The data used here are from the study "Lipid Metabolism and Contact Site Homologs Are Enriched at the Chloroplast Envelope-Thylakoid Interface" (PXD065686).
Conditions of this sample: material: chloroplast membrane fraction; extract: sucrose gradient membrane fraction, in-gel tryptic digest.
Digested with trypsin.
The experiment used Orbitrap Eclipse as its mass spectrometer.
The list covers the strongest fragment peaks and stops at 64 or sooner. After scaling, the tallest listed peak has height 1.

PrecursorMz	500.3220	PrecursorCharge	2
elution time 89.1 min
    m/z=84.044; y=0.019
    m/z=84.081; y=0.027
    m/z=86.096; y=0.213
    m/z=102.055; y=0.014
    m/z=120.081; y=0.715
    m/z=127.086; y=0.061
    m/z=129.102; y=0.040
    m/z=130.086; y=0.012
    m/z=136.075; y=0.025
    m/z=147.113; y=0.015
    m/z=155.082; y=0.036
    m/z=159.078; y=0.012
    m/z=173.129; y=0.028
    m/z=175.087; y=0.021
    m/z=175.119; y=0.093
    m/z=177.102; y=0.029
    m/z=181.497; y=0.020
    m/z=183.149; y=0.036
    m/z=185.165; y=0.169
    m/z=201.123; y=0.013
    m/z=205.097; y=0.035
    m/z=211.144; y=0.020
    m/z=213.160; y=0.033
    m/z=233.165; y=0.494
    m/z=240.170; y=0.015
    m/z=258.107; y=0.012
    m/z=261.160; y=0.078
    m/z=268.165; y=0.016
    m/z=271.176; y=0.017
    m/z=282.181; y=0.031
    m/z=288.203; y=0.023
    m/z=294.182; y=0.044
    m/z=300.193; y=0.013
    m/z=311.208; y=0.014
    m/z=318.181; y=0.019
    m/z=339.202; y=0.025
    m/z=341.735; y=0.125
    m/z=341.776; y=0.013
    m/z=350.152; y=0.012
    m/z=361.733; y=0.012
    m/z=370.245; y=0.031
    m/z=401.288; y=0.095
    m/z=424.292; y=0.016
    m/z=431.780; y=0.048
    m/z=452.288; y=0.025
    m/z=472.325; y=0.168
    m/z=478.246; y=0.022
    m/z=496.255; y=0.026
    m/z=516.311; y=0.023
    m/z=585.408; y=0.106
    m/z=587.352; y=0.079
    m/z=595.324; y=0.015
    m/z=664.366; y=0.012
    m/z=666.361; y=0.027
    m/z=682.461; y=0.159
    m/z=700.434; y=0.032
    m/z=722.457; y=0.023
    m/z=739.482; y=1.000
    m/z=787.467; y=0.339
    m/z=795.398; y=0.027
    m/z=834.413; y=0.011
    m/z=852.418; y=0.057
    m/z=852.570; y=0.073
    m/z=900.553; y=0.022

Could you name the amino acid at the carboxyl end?
Arginine (R).

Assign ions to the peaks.
y1 +R = 175.119, y2 +I = 288.203, y3 +I = 401.288, y4 +A = 472.325, y5 +L = 585.408, y6 +P = 682.461, y6^2 = 341.735, y7 +G = 739.482, y7^2 = 370.245, y8 +L = 852.570, b2 +FL = 261.160, b3 +G = 318.181, y2-NH3 = 271.176, y7-NH3 = 722.457, y7-NH3^2 = 361.733, a2 = 233.165, int. GP-CO = 127.086, int. GP = 155.082, int. PL-CO = 183.149, int. PL = 211.144, int. LGP = 268.165, int. PLA = 282.181, int. GPLA = 339.202, imm L/I = 86.096, imm F = 120.081

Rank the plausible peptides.
FLGPLAIIR
How sure: 99%

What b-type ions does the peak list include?
b2 and b3.